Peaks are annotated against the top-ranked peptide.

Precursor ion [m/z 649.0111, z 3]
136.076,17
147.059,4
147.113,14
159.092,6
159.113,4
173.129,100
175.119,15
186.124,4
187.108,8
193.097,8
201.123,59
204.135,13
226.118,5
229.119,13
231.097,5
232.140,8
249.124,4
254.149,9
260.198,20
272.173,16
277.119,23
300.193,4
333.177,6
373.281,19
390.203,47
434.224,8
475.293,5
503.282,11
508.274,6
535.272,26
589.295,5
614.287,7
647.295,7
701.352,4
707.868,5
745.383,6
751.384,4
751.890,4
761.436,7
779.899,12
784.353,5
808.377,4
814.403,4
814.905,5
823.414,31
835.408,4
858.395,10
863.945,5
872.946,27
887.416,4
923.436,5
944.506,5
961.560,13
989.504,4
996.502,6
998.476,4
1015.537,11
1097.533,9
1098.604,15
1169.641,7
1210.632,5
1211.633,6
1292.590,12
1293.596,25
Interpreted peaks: y_1+ (147.113), y_2+ (204.135), y_3+ (333.177), y_4+ (434.224), y_5+ (535.272), y_7+ (761.436), y_9+ (961.560), y_10+ (1098.604), y_11+ (1169.641), y_13++ (707.868), y_14++ (751.384), y_15++ (779.899), y_16++ (823.414), y_17++ (872.946), b_2+ (201.123), b_3+ (300.193), y_2-H2O+ (186.124), y_2-NH3+ (187.108), y_16-H2O++ (814.403), y_16-NH3++ (814.905), y_17-H2O++ (863.945), a_2+ (173.129), int. TE (231.097), y_14++ 13C (751.890)
Rank 1: TVVSGSC(pam)AAHSLLITTEGK (prob. 0.99)
Formula: C82H141N23O29S | Theoretical neutral mass: 1943.9986 Da | Precursor mass error: +6.6 ppm | Explained intensity: 50% | From protein: Protein RCC2 (RCC2, Q9P258) | Location: 152-170 | Precursor neutral mass: 1944.011 Da

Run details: The sample was prepared from Homo sapiens. Proteolysis was carried out with trypsin. Data were collected with HCD fragmentation on Q Exactive HF.